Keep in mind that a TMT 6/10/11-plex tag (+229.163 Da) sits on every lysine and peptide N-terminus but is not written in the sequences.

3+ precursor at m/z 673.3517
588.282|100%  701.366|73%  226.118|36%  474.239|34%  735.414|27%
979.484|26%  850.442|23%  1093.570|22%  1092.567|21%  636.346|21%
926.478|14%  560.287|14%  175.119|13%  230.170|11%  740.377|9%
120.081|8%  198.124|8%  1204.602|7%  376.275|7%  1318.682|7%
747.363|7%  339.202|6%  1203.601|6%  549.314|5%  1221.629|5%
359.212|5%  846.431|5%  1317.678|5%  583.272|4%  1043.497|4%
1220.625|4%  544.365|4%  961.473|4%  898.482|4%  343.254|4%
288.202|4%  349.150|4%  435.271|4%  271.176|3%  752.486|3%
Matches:
#1 EDNIPQLEDVSNFLR [99%]
PTMs: only the fixed ones
Molecular formula: C85[13C]4H141N22[15N]O30
Theoretical neutral mass: 2017.0319 Da
Mass error: +0.7 ppm
Backbone bonds with an ion: 14 of 14
Measured neutral mass: 2017.033 Da
Residues the ladder does not order: none
Peak assignments:
175.119 y1
288.202 y2
435.271 y3
549.314 y4
636.346 y5
735.414 y6
850.442 y7
979.484 y8
1092.567 y9
1220.625 y10
1317.678 y11
359.212 b1
474.239 b2
588.282 b3
701.366 b4
926.478 b6
271.176 y2-NH3
961.473 y8-H2O
1203.601 y10-NH3
560.287 a3
898.482 a6
198.124 PQ-CO internal
226.118 PQ internal
339.202 IPQ internal
349.150 SNF internal
583.272 PQLED internal
120.081 F immonium
230.170 whole tag
1093.570 y9 M+1
1204.602 y10-NH3 M+1
1221.629 y10 M+1
1318.682 y11 M+1

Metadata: This sample is of Drosophila melanogaster origin. Recorded for this sample: run type: fraction series; strain: w1118; material: thorax (skeletal muscle), male; mixed conditions: age 1 week and 8 weeks; fraction: 12. The proteins were cleaved with trypsin. The spectra come from Orbitrap Fusion, and fragmentation was by HCD.